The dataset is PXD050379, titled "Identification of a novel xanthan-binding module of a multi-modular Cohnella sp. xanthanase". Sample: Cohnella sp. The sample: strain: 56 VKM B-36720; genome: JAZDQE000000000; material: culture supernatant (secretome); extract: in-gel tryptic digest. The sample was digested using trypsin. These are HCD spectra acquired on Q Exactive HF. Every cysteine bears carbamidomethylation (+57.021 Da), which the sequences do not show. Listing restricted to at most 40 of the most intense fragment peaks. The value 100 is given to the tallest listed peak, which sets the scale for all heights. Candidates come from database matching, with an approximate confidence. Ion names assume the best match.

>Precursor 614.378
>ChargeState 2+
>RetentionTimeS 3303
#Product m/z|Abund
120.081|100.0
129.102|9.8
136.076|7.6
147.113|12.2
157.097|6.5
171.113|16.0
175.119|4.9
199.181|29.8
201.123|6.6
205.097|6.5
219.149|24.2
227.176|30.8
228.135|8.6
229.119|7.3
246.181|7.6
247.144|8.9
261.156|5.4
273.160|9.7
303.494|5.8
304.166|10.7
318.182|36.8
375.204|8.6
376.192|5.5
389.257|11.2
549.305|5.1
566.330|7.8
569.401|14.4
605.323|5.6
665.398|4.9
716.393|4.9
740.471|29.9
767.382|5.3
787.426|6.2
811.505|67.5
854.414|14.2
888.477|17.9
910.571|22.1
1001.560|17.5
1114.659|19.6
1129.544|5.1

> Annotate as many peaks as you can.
{"120.081": "imm F", "129.102": "y1-H2O+", "147.113": "y1+", "171.113": "b2+", "199.181": "LI-CO internal", "205.097": "GF internal", "219.149": "FV-CO internal", "227.176": "LI internal", "228.135": "VAG internal", "246.181": "y2+", "247.144": "FV internal", "304.166": "GFV internal", "318.182": "b3+", "375.204": "GFVA internal", "569.401": "y5+", "740.471": "y7+", "811.505": "y8+", "910.571": "y9+", "1114.659": "y11+"}

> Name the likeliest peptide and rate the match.
IGFVAGNPLIVK
Assignment confidence: confident, 99%

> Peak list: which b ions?
b2 and b3.

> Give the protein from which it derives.
Aminotransferase (KB449_16280, A0ABT6TII2, Cohnella hashimotonis), residues 267 to 278.